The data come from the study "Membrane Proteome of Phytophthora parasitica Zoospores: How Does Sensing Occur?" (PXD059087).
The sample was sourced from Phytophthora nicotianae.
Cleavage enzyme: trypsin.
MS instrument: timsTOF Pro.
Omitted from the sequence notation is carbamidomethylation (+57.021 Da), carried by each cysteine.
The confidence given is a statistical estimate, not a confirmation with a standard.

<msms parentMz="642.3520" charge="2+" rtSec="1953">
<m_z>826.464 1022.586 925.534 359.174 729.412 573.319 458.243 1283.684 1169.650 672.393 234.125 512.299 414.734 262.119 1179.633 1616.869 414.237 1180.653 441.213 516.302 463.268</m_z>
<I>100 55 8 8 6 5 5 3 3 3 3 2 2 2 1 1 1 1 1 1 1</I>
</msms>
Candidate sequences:
#1 NFPVPGVGPIMR (99%)
PTMs: none
Molecular formula: C59H94N16O14S
Theoretical neutral mass: 1282.6856 Da
Error: +3.0 ppm
Share of listed intensity explained: 94%
Bond coverage: 8 of 11
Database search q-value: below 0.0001
Precursor neutral mass: 1282.689 Da
Order not shown by the fragments: P9-R12
Fragment annotation: a2 at 234.125; b2 at 262.119; b3 at 359.174; b4-NH3 at 441.213; b4 at 458.243; y9 2+ at 463.268; y4 at 516.302; y5 at 573.319; y6 at 672.393; y7 at 729.412; y8 at 826.464; y9 at 925.534; y10 at 1022.586; y11 at 1169.650